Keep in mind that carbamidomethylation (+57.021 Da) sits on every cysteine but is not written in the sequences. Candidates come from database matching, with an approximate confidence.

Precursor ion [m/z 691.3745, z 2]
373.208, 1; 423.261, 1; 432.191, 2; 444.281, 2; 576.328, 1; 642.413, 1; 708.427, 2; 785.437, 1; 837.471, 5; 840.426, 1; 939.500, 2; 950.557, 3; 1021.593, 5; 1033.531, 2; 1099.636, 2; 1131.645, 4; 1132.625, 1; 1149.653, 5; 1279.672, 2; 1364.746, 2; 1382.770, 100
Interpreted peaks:
y3	423.261
y5	708.427
y6	837.471
y7	950.557
y8	1021.593
y9	1149.653
b4	432.191
y9-H2O	1131.645
y9-NH3	1132.625
Leading candidate: TMQALEK(hib)AYIK 90%
Modified residues: hydroxyisobutyrylation on K7
Chemical formula: C62H104N14O19S
Monoisotopic mass: 1380.7323 Da
Precursor mass error: +1.6 ppm
Explained intensity: 20%
Cleavages seen: 6 of 10
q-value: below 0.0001
From protein: Vacuolar protein sorting-associated protein 28 homolog (Vps28, Q9D1C8)
Position in protein: 48-58
Order taken from the database: T1-M2, K7-A8, Y9-K11

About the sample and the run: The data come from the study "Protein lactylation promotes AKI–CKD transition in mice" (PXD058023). organism=Mus musculus. Conditions of this sample: material: kidney. For digestion, trypsin was used. Acquired on timsTOF Pro. The peak lists were processed by MaxQuant, which moves fragments of known charge to their 1+ m/z.